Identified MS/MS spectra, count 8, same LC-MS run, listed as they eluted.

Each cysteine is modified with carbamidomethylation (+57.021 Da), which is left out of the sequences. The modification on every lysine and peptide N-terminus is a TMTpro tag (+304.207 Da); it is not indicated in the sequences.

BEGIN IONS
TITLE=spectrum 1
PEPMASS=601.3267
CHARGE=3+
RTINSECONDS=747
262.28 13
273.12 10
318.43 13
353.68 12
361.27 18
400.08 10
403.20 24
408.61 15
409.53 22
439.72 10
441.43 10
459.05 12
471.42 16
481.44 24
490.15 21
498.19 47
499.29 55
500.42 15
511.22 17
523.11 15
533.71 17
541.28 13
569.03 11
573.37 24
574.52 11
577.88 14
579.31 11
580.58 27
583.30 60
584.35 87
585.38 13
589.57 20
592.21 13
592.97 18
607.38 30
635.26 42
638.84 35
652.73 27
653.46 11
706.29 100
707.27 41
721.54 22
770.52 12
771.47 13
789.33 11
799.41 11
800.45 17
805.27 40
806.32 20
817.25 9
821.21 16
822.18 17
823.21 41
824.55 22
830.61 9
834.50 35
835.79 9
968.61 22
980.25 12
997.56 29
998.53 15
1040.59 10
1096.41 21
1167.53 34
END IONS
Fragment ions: y3+ +VSR (361.27); y4+ +H (498.19); y5+ +H (635.26); y7+ +QA (834.50); y8+ +Y (997.56); y8++ (499.29); b3+ +STN (607.38); b5+ +VV (805.27); b6+ +Y (968.61); b8+ +QA (1167.53); b8++ (584.35); b9++ +H (652.73); b10++ +H (721.54); a3+ (579.31); y6+ or b4+ (706.29); y9+ or b7+ (1096.41); b5+ 13C (806.32); y8+ 13C (998.53)
Peptide call: STNVVYQAHHVSR
Match confidence: firm, 99%

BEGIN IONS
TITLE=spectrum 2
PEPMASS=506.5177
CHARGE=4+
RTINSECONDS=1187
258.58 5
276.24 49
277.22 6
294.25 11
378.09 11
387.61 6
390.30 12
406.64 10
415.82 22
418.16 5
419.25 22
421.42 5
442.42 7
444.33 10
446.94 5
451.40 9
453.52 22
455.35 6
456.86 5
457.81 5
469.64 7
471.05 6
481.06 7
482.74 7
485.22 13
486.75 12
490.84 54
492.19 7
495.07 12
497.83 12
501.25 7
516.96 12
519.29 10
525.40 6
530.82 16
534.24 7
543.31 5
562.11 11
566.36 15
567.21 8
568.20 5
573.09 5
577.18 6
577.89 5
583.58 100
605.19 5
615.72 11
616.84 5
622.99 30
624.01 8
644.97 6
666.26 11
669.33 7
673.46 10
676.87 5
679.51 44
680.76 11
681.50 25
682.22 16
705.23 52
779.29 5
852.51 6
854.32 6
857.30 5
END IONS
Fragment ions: y2+ +TR (276.24); y4+ +QD (519.29); y5+ +M[Oxidation] (666.26); y6+ +L (779.29); y6++ (390.30); y7++ +L (446.94); y12++ (705.23); b1+ +N (419.25); b7++ (530.82); b8++ +A (566.36); b8+++ (378.09); b9++ +L (622.99); b9+++ (415.82); b10++ +L (679.51); b13+++ +M[Oxidation]QD (583.58); y4-H2O+ (501.25); b10+++ or b6-H2O++ (453.52)
Peptide call: NPVHNGHALLM[Oxidation]QDTR
Match confidence: firm, 99%

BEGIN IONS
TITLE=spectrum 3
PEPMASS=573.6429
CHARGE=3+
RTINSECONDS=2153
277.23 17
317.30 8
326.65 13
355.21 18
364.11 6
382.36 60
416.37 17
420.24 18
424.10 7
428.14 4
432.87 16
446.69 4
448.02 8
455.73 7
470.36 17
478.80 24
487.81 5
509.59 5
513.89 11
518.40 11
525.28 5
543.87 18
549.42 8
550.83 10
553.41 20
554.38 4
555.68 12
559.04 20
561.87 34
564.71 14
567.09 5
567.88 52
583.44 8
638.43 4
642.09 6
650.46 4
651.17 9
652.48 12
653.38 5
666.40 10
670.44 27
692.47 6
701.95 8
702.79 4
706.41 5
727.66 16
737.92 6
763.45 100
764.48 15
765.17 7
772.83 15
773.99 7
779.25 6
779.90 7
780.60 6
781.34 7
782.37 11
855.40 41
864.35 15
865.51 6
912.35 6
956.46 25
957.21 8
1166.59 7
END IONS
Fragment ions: y3+ +AAR (317.30); y4+ +V (416.37); y5+ +H (553.41); y5++ (277.23); y6+ +L (666.40); y7+ +P (763.45); y7++ (382.36); y8+ +T (864.35); y8++ (432.87); y10++ +GQ (525.28); y12++ +YS (650.46); b1+ +D (420.24); b2+ +Y (583.44); b3+ +S (670.44); b5+ +GQ (855.40); b6+ +T (956.46); b6++ (478.80); b8+ +PL (1166.59); b9++ +H (652.48); b10++ +V (701.95); b12++ +AA (772.83); b7-H2O++ (518.40); p-H2O+++ (567.88); y5+ 13C (554.38); y7+ 13C (764.48); y8+ 13C (865.51)
Peptide call: DYSGQTPLHVAAR
Match confidence: firm, 99%

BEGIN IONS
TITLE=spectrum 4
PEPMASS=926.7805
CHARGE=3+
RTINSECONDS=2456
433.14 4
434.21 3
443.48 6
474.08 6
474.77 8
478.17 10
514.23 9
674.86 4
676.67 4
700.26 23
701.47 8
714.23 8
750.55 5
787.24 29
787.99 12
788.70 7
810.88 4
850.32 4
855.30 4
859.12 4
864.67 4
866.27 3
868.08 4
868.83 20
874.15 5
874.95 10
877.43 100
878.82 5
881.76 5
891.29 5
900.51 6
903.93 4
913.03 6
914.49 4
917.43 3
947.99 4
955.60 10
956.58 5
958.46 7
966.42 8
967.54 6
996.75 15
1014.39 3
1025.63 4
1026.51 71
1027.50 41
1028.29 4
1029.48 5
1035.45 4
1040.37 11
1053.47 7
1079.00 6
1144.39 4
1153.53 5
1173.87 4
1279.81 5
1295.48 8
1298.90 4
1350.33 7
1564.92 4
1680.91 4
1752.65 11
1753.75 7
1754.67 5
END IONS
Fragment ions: y4+ (474.08); y6+ +PE (700.26); y7+ +S (787.24); y8+ +L (900.51); y10+ +GG (1014.39); y20+ (1752.65); y22++ +AA (947.99); b2+ +GA (433.14); b8+ (955.60); b8++ (478.17); b9+ +A (1026.51); b9++ (514.23); b12+ +PGD (1295.48); b17++ (810.88); b22++ (996.75); b23++ +S (1040.37); y20-NH3++ or b28+++ (868.83); b8+ 13C (956.58); b9+ 13C (1027.50); y20+ 13C (1753.75)
Peptide call: GAPPGEAAAPGDGPGGGGSGGLSPEPSDR
Match confidence: good, 90%

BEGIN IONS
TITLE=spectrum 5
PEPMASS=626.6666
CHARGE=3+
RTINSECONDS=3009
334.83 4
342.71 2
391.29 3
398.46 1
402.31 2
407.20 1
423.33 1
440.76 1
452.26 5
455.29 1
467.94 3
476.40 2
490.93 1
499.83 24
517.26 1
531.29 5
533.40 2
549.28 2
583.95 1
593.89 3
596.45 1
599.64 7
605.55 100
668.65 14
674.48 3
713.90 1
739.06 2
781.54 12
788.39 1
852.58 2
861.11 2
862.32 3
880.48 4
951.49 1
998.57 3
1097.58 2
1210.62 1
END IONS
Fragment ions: y3+ +VQR (402.31); y5++ +HE (334.83); y6+ +I (781.54); y6++ (391.29); y7+ +V (880.48); b1+ +M[Oxidation] (452.26); b2+ +P (549.28); b6+ (998.57); b6++ (499.83); b7+ +V (1097.58); b8+ +I (1210.62); b8++ (605.55); b9++ +H (674.48); b10++ +E (739.06)
Peptide call: M[Oxidation]PYTNAVIHEVQR
Match confidence: firm, 99%

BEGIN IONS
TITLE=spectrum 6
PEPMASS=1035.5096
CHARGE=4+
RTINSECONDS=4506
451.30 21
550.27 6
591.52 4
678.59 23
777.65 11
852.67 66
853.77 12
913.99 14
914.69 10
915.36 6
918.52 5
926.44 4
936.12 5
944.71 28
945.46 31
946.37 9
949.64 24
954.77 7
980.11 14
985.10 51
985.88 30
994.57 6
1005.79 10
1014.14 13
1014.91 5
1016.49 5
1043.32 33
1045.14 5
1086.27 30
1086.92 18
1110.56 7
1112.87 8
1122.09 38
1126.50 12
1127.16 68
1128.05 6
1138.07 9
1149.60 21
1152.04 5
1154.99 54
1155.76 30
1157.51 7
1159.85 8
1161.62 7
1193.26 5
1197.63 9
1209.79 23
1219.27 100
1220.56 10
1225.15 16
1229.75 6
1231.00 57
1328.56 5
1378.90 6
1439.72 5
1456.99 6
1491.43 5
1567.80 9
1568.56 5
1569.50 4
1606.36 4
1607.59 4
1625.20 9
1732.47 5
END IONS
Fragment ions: y1+ +K (451.30); y2+ +V (550.27); y3+ +Q (678.59); y4+ +V (777.65); y6+ +NN (1005.79); y12++ (852.67); y14++ +PS (944.71); y15++ +A (980.11); y17++ +DP (1086.27); b14++ (913.99); b15++ +A (949.64); b16++ +A (985.10); b19++ +DPA (1126.50); b27++ (1567.80); b21-H2O++ (1209.79); y18-H2O++ or y18-NH3++ (1112.87); y27++ or b28++ (1625.20)
Peptide call: EEAQAGEQDLNHEAAADPAPSPPNDFQNNVQVK
Match confidence: good, 90%

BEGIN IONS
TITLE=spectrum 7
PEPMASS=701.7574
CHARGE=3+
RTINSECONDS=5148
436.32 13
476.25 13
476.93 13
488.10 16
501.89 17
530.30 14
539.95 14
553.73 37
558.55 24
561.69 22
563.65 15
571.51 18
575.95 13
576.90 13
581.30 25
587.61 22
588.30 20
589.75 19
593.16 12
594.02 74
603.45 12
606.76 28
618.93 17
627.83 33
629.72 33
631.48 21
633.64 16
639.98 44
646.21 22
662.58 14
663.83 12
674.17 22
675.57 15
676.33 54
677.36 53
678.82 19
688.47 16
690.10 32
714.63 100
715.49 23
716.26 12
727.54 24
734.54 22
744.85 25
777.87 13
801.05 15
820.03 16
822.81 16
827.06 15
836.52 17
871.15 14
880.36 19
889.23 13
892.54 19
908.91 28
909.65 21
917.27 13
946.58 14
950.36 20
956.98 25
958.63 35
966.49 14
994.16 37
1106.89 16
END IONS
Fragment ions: y3+ +PQK (676.33); b7++ (501.89); b8++ +L (558.55); b9++ +A (594.02); b11++ +QI (714.63); b13++ +PQ (827.06)
Peptide call: ANAIAWALAQIPQK
Match confidence: good, 90%

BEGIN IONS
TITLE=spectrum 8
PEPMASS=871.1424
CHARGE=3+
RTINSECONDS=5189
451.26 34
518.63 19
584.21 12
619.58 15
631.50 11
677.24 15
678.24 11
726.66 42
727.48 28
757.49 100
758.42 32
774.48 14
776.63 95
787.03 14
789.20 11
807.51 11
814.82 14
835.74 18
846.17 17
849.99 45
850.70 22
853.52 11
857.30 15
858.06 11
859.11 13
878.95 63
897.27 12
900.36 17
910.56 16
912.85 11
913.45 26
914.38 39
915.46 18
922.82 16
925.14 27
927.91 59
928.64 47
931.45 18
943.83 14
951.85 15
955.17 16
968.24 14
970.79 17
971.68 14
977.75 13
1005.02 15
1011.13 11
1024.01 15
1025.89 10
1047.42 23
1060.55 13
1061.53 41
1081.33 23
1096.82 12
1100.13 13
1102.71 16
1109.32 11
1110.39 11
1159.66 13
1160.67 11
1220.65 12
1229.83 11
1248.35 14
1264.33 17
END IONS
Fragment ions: y7+ (757.49); y9+ +GV (913.45); y10+ +F (1060.55); y11+ +V (1159.66); y20++ (1096.82); b10++ (726.66); b11++ +V (776.63); b12++ +F (849.99); b13++ +G (878.95); b14++ +V (927.91); b8-H2O+ (1220.65); y7+ 13C (758.42); y11+ 13C (1160.67)
Peptide call: DLFQDLMADVVFGVPSVIVSR
Match confidence: good, 90%

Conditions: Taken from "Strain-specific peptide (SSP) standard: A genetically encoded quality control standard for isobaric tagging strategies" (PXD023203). The sample was taken from Mus musculus. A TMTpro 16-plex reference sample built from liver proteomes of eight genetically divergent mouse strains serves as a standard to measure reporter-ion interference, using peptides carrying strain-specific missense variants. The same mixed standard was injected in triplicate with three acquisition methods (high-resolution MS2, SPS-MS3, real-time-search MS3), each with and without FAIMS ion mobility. Sample details: material: liver; mixed channels: liver from 8 mouse strains (129S1/SvImJ, A/J, C57BL/6J, CAST/EiJ, NOD/ShiLtJ, NZO/HlLtJ, PWK/PhJ, WSB/EiJ). For digestion, trypsin was used. Instrument = Orbitrap Eclipse; fragmentation = CID. Fragment masses are of low resolution, good to about 0.5 m/z.